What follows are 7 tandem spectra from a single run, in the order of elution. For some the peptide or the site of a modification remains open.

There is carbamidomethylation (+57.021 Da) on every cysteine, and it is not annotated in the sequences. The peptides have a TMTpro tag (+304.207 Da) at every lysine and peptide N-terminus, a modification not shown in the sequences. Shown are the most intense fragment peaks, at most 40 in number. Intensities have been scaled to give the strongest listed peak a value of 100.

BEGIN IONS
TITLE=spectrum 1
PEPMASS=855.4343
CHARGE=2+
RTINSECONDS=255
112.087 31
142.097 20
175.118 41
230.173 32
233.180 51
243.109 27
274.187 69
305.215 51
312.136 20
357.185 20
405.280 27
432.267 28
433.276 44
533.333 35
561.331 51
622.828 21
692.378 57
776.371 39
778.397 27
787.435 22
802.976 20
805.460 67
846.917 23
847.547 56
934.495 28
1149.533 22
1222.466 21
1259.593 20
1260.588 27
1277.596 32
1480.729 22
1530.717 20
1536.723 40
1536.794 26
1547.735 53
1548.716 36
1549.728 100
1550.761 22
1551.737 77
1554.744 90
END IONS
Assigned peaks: y1 +R (175.12), y2 +V (274.19), y6 (776.37), y9 +MLE (1149.53), y10 +Q (1277.60), b1 +Q (433.28), b2 +Q (561.33), b3 +M (692.38), b4 +L (805.46), b5 +E (934.50), y10-H2O (1259.59), y10-NH3 (1260.59), b4-H2O (787.44), a1 (405.28), a2 (533.33), prec-NH3++ (846.92), R-NH3 immonium (112.09), intact tag (305.22)
Interpretation: QQMLENQMEVR [confident, 99%]

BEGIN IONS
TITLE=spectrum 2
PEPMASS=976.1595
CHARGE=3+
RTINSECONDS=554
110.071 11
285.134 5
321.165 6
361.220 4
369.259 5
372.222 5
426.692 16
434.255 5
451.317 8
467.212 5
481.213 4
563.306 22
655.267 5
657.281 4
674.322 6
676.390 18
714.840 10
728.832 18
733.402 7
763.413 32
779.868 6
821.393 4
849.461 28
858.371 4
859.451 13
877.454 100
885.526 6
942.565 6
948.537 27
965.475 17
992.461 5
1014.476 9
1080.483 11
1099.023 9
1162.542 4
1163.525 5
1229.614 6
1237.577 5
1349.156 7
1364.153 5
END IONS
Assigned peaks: y1 +K (451.32), y5 (885.53), y6 +G (942.57), b7 (1080.48), b11-H2O++ (728.83), b13-H2O++ (821.39), H immonium (110.07)
Interpretation: DDGMEEVVGHTQGPLDGSLYAK [tentative, 60%]

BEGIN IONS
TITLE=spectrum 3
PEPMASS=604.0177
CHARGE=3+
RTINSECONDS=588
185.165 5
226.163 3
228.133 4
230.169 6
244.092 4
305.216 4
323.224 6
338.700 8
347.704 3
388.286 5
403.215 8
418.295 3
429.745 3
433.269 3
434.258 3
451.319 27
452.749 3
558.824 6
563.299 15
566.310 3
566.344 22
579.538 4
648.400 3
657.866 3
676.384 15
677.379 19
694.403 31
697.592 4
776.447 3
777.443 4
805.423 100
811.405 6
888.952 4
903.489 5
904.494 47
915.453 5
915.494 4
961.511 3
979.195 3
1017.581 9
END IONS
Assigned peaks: y1 +K (451.32), y1++ (226.16), y2 +D (566.34), y3 +Q (694.40), y3++ (347.70), b1 +E (434.26), b2 +E (563.30), b3 +L (676.38), b4 +E (805.42), b5 +V (904.49), b6 +L (1017.58), y3-NH3 (677.38), y3-H2O++ (338.70), y4-NH3 (776.45), internal VQ (228.13), internal QD (244.09), intact tag (305.22)
Interpretation: EELEVLVQDK [confident, 99%]

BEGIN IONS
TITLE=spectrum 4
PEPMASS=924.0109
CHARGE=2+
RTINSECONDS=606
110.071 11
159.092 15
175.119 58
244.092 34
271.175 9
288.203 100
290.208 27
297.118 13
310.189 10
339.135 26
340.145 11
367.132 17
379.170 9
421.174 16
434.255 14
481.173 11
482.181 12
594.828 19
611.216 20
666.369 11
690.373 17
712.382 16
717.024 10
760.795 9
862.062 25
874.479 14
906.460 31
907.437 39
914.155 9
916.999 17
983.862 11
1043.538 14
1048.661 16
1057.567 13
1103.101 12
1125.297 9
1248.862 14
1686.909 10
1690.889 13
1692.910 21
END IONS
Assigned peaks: y1 +R (175.12), y2 +L (288.20), b1 +E (434.26), b3 +QQ (690.37), y2-NH3 (271.18), b7-H2O (1057.57)
Interpretation: EQQLSANIIEELR [fairly confident, 90%]

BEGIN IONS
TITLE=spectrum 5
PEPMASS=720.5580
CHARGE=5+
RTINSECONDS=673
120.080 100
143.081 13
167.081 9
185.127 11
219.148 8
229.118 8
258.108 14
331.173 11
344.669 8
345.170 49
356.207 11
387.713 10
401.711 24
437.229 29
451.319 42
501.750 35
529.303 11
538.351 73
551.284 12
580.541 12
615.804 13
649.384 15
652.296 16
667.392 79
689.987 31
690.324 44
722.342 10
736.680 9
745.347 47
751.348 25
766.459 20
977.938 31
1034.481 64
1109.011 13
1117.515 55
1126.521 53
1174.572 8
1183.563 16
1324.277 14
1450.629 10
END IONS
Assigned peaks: y1 +K (451.32), y2 +S (538.35), y3 +E (667.39), y4 +V (766.46), b2 +SH (529.30), b3++ +C (345.17), b4++ +I (401.71), b5++ +A (437.23), b6++ +E (501.75), b7++ +V (551.28), b8++ +E (615.80), y3-H2O (649.38), internal AA (143.08), internal IA (185.13), internal EV (229.12), internal AAD (258.11), F immonium (120.08)
Interpretation: SHCIAEVENDEM[Oxidation]PADLPSLAADFVESK [fairly confident, 90%]

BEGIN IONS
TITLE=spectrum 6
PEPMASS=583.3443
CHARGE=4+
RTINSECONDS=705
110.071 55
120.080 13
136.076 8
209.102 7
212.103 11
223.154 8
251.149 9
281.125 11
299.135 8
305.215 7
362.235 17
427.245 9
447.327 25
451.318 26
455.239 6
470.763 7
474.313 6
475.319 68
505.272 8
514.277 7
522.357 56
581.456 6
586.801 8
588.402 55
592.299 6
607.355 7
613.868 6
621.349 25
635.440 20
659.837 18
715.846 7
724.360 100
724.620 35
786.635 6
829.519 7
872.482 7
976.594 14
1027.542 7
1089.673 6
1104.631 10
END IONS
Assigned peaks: y1 +K (451.32), y2 +A (522.36), y3 +I (635.44), y5 +GH (829.52), y6 +F (976.59), y7 +I (1089.67), y8++ +H (613.87), b1 +G (362.24), b2 +I (475.32), b3 +I (588.40), b8 (1104.63), b9++ +H (621.35), a2 (447.33), internal AH (209.10), internal PN (212.10), internal HI-CO (223.15), internal HI (251.15), internal PNS-H2O (281.13), internal PNS (299.14), internal HIFG (455.24), H immonium (110.07), F immonium (120.08), intact tag (305.22)
Interpretation: GIIPNSFAHIFGHIAK [confident, 99%]

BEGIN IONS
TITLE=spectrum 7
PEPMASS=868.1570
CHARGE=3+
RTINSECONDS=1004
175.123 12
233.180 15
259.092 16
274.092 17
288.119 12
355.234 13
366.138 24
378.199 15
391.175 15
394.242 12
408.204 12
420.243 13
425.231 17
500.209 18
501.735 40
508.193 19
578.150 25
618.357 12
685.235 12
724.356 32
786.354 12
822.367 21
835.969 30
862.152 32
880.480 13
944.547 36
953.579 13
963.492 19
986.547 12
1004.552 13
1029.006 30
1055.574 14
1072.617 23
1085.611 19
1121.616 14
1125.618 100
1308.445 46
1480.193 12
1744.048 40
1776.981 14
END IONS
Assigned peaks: y1 +R (175.12), y11 (1072.62), y21++ (1085.61), b3 +QAN (618.36), b6 +WLS (1004.55), b6-H2O (986.55), prec-H2O+++ (862.15)
Interpretation: QANWLSVSNIIQLGGTIIGSAR [tentative, 60%]

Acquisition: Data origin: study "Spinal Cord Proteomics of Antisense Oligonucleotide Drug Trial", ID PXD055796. The biological material was derived from Homo sapiens. Recorded for this sample: run type: fraction series; material: spinal cord tissue; extract: high-pH reversed-phase peptide fraction; fraction: 57. The enzyme used for digestion was trypsin. Fragmentation: HCD; instrument: Orbitrap Astral.